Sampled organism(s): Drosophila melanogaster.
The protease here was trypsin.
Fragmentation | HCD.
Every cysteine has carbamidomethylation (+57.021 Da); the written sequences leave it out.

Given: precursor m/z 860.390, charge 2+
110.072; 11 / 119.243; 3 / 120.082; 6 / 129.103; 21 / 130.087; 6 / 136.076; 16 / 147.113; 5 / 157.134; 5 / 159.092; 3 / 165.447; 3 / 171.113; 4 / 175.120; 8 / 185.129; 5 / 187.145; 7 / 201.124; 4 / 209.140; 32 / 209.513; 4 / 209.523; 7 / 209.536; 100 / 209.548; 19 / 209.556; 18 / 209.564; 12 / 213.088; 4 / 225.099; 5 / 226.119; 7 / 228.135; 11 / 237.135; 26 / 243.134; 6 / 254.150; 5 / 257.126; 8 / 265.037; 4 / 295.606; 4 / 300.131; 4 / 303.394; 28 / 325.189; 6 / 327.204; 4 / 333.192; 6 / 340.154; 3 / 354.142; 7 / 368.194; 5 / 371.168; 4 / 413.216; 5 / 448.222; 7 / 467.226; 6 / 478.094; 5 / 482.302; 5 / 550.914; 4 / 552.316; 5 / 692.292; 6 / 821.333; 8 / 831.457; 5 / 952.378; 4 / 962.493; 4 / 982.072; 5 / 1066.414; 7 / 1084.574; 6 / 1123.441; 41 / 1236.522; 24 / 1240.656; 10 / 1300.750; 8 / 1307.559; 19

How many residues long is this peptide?
16 residues long.

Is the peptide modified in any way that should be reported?
No, nothing to report.

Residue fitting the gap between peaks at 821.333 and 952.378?
The spacing comes out at 131.045. That corresponds to methionine (M), residue mass 131.040.

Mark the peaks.
147.11 -> y1 +K, 333.19 -> y2 +W, 448.22 -> y3 +D, 692.29 -> y5 +ED, 821.33 -> y6 +E, 952.38 -> y7 +M, 1066.41 -> y8 +N, 1123.44 -> y9 +G, 1236.52 -> y10 +L, 1307.56 -> y11 +A, 228.14 -> b3 +GGI, 413.22 -> b5 +NA, 129.10 -> y1-H2O, 130.09 -> y1-NH3, 467.23 -> b6-NH3, 257.13 -> internal-NAA, 159.09 -> imm. W

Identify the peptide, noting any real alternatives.
GGINAALGNMEEDDWK
Confidence: 0.99